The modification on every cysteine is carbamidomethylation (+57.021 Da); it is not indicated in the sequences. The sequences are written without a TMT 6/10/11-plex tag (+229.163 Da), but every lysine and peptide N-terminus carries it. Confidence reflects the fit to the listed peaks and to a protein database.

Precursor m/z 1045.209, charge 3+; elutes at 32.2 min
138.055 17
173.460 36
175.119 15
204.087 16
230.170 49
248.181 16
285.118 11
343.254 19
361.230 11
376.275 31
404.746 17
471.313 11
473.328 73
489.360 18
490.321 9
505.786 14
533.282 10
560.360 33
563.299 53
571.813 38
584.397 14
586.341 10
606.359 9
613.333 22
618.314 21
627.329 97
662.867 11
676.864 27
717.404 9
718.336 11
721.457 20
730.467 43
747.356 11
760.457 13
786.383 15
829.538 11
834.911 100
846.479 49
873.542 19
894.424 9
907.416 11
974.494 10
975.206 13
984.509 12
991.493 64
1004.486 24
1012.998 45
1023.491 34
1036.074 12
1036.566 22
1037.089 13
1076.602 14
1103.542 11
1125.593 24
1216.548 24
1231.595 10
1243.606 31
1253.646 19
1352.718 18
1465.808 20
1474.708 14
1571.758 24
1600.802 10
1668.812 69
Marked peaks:
* 834.911 = y14++
* 627.329 = b9++
* 1668.812 = y14
* 563.299 = b8++
* 230.170 = cleaved tag
* 676.864 = b10++
* 1571.758 = y13
* 1125.593 = b8
* 721.457 = b4
* 1465.808 = b11
* 1253.646 = b9
* 343.254 = b1
* 1352.718 = b10
* 404.746 = b5++
* 786.383 = y13++
* 175.119 = y1
* 1474.708 = y12
* 505.786 = b7++
* 584.397 = b3
* 471.313 = b2
* 1103.542 = y9
* 361.230 = b4++
* 533.282 = y4
* 1231.595 = y10
* 717.404 = y6
Putative peptide: LQIHSMADQVLPPGWQEEQAITWAR
Confidence: 99%
Formula: C138[13C]4H218N37[15N]O40S
Calculated monoisotopic mass: 3132.6018 Da
Explained intensity: 44%
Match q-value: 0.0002
Organism: Homo sapiens
Measured neutral mass: 3132.605 Da
Stretches of unproven order: M6-A7, G14-W15, E17-Q19, A20-I21, T22-A24

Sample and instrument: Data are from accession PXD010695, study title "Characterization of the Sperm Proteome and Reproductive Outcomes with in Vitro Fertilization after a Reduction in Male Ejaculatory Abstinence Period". Sample origin: Homo sapiens. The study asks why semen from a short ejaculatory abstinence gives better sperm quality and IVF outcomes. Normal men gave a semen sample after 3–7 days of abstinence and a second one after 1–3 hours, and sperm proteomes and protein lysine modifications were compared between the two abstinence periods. The digestion used trypsin. The mass spectrometer used was Orbitrap Fusion, with HCD as the fragmentation method.